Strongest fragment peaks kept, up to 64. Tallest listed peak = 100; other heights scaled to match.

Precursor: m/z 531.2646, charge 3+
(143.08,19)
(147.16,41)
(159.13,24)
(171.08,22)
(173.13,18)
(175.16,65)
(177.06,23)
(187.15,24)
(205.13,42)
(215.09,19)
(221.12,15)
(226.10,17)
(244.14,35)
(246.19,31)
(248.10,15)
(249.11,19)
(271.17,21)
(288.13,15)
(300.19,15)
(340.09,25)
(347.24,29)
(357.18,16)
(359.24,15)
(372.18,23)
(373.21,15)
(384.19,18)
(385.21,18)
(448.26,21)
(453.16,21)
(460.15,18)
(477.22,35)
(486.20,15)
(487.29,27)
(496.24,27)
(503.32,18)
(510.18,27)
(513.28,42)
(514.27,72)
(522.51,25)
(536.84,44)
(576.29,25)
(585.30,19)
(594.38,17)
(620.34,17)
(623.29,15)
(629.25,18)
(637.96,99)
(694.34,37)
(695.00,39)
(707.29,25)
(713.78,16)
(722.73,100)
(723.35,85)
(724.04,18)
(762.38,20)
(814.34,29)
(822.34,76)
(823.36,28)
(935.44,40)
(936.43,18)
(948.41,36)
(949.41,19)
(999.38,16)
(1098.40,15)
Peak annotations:
147.16	y1
246.19	y2
347.24	y3
620.34	y6
707.29	y7
822.34	y8
935.44	y9
536.84	y10++
594.38	y11++
637.96	y12++
694.34	y13++
722.73	y14++
205.13	b2
522.51	b10++
623.29	b12++
187.15	b2-H2O
300.19	b3-H2O
513.28	b10-H2O++
177.06	a2
823.36	y8 13C
936.43	y9 13C
Leading candidate: FGISDHIDSACVTVK
Posterior probability: 0.99
Molecular formula: C69H110N18O23S
Theoretical neutral mass: 1590.7712 Da
Explained intensity: 43%
Bond coverage: 13 of 14
Source protein: Titin (TTN, Q8WZ42)
Position in protein: 27577-27591
Species: Homo sapiens
Measured neutral mass: 1590.772 Da
Order not shown by the fragments: C11-V12

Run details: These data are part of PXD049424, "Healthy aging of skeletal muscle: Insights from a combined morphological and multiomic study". The sample was obtained from Homo sapiens. Experimental condition: material: skeletal muscle biopsy; clinical group: healthy (no neuromuscular disorder); extract: whole tissue protein lysate, tryptic digest. Proteins were cut into peptides with trypsin. These are HCD spectra acquired on Orbitrap Fusion Lumos. Expect fragment mass errors of up to 0.5 m/z.